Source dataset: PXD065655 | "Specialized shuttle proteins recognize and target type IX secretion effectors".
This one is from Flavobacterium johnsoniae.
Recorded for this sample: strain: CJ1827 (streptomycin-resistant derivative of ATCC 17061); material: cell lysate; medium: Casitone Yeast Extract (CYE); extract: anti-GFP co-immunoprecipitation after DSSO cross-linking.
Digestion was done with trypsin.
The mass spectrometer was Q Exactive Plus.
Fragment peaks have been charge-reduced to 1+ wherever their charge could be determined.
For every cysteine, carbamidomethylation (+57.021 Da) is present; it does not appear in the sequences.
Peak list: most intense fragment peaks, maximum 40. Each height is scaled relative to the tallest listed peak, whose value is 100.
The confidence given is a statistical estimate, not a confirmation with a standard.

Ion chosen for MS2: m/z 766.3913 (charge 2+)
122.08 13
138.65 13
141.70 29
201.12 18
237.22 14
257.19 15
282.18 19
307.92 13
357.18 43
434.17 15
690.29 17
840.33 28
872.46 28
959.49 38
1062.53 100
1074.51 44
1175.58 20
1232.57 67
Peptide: ISVGTDSNNDLQLR - 90%
Modified residues: none | Molecular formula: C62H106N20O25 | Calculated monoisotopic mass: 1530.7638 Da | Error: +2.8 ppm | Explained intensity: 52% | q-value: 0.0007 | Source protein: Cell division protein FtsZ (ftsZ, A0A1J7CQR7) | Protein's organism: Flavobacterium johnsoniae | Residues whose order the peaks leave open: I1-S2, N8-R14
Peaks accounted for:
1232.57 → y(11)
1074.51 → y(9)
357.18 → internal DLQ
959.49 → y(8)
872.46 → y(7)
1175.58 → y(10)
282.18 → b(3)-H2O
201.12 → b(2)